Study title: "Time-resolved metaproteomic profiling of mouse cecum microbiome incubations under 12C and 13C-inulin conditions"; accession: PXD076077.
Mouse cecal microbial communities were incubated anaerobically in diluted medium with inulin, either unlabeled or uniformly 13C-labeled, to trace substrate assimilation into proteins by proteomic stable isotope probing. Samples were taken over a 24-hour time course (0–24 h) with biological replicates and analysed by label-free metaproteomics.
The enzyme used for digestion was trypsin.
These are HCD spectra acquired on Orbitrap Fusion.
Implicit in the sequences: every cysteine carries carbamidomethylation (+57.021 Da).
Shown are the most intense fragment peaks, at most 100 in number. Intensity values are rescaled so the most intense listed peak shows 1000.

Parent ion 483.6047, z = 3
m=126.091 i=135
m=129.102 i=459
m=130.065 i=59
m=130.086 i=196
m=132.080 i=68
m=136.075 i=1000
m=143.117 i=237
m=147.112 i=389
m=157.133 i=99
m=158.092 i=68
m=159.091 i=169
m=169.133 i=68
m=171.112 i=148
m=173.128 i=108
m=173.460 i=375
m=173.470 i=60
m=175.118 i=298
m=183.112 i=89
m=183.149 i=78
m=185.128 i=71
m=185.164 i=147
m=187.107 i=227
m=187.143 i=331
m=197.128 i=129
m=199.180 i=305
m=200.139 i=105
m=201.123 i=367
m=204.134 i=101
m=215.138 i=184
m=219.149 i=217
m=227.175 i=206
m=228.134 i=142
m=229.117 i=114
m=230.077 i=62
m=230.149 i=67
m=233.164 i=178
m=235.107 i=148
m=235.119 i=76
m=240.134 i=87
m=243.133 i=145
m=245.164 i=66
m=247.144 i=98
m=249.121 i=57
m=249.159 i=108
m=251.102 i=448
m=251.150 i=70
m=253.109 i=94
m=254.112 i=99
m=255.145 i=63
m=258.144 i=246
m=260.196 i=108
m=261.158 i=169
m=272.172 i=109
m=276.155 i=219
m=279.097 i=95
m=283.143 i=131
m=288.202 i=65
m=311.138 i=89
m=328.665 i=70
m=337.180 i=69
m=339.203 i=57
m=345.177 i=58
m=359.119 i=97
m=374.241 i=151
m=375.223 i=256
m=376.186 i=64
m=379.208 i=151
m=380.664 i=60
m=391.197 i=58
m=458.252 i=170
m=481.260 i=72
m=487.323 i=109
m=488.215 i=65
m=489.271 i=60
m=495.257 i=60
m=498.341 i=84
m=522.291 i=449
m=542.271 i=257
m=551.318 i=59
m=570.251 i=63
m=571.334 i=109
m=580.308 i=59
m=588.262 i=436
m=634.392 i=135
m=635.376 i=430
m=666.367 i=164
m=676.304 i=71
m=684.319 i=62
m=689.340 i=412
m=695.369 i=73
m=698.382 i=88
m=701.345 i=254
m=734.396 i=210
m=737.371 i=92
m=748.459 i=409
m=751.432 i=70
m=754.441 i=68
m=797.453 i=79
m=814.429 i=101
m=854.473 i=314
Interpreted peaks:
y1+ +K: 147.11
y2+ +E: 276.16
y3+ +V: 375.22
y4+ +F: 522.29
y5+ +L: 635.38
y6+ +L: 748.46
b2+ +TK: 230.15
b3+ +D: 345.18
b5+ +NE: 588.26
b6+ +I: 701.35
b7+ +L: 814.43
y1-H2O+: 129.10
y1-NH3+: 130.09
y2-H2O+: 258.14
b5-H2O+: 570.25
b6-NH3+: 684.32
int DNE: 359.12
int LLF: 374.24
int FVE: 376.19
int ILLF: 487.32
int LFVE: 489.27
Top candidate: TKDNEILLFVEK (almost certain)
Modified residues: none | Formula: C66H109N15O21 | Residues whose order the peaks leave open: T1-K2, N4-E5